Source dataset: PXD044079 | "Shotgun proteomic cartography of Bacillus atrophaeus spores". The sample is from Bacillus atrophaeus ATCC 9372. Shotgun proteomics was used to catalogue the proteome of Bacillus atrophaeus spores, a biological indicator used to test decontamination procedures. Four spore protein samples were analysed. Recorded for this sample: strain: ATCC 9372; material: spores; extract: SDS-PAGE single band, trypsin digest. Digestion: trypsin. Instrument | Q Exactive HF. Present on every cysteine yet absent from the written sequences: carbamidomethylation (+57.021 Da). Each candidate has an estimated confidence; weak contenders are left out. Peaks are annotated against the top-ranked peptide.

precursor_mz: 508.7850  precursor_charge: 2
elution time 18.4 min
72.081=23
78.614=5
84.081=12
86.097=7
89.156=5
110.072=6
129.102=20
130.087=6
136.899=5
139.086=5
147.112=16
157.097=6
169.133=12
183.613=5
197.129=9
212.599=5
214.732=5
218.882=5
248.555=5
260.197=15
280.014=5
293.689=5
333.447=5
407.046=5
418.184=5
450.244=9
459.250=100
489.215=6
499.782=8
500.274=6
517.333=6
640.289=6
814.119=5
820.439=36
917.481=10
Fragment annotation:
  72.081 immonium V
  84.081 immonium K-NH3
  86.097 immonium L/I
  129.102 y1-H2O+
  130.087 y1-NH3+
  147.112 y1+
  169.133 a2+
  197.129 b2+
  260.197 y2+
  450.244 y8-H2O++
  459.250 y8++
  499.782 p-H2O++
  500.274 p-NH3++
  517.333 y4+
  820.439 y7+
Suggested sequence: VPSTDKELK (99%)
PTMs: none
Molecular formula: C44H77N11O16
Bonds covered: 5 of 8
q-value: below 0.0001
Protein: Lipoprotein (BATR1942_13620, A0ABN3ZDF2)
Residues: 346-354
Organism: Bacillus atrophaeus
Neutral mass: 1015.555 Da